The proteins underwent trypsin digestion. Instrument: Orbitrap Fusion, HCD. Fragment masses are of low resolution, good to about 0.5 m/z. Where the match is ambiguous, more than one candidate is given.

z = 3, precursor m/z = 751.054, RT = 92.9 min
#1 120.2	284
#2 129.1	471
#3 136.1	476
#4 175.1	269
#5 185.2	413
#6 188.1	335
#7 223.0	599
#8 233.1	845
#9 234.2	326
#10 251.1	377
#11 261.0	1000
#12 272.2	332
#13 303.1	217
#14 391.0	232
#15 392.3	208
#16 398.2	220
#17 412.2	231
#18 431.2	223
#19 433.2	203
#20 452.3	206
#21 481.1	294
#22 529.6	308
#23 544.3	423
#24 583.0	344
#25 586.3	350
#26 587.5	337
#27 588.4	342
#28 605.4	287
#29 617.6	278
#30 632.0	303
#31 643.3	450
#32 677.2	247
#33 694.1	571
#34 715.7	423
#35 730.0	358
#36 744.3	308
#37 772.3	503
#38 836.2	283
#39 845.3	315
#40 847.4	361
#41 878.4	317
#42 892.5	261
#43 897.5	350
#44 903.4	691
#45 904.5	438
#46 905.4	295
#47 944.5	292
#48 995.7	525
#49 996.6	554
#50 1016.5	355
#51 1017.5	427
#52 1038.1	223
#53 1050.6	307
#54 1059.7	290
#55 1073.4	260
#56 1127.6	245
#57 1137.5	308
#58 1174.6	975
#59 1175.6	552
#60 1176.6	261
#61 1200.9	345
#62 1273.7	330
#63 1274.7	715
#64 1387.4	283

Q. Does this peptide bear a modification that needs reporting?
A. Negative.

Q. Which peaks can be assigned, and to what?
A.
- 175.1: y1
- 233.1: a2
- 261.0: b2
- 303.1: y2
- 392.3: y10+++
- 431.2: y3
- 433.2: b8++
- 452.3: y7++
- 544.3: y4
- 583.0: b11++
- 643.3: y5
- 677.2: b6
- 694.1: y12++
- 744.3: y13++
- 772.3: y6
- 845.3: y15++ or b16-H2O++
- 903.4: y7
- 904.5: y7 isotope
- 1016.5: y8
- 1174.6: y10
- 1175.6: y10 isotope
- 1273.7: y11

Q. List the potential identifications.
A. MESSQNSTIVSALMEVIQKR (firm)

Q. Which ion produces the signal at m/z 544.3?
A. m/z 544.3 corresponds to y4, i.e. the last 4 residues (IQKR), charge 1+.

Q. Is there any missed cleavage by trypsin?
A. The missed-cleavage count is 1, with no cut after K19.

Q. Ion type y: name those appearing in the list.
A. y1, y2, y3, y4, y5, y6, y7, y8, y10, y11, y12 and y13.